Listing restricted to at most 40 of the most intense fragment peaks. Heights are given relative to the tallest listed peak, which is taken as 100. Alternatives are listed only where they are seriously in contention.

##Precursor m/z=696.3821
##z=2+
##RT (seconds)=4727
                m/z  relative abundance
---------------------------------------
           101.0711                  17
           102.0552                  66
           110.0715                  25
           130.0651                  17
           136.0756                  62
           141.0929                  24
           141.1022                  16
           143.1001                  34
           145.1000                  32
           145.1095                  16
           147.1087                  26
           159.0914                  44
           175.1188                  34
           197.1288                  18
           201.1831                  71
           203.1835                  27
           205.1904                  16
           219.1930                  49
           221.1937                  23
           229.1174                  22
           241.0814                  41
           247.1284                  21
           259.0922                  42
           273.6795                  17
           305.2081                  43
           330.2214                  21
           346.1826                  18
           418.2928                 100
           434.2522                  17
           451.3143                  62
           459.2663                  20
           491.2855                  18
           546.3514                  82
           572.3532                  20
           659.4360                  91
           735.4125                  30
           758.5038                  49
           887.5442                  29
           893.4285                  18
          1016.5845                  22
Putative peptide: [+304.2054]-IQLVEEELD, firm, 99%
Modified residues: an iTRAQ 8-plex tag on the N-terminus
Theoretical neutral mass: 1390.7498 Da
Neutral mass: 1390.750 Da
Termini: one end was not made by the enzyme
Residues whose order the peaks leave open: L8-D9
Peaks accounted for:
b1	418.2928
b3	659.4360
b2	546.3514
Imm-E	102.0552
b4	758.5038
tag ion	305.2081
b5	887.5442
y2-H2O	229.1174
b6	1016.5845
y2	247.1284
Imm-Q	101.0711

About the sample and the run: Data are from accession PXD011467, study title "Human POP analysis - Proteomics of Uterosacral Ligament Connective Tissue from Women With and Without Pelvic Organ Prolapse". Sampled organism(s): Homo sapiens. The sample: material: uterosacral ligament connective tissue. Digestion: trypsin. Instrument = Q Exactive.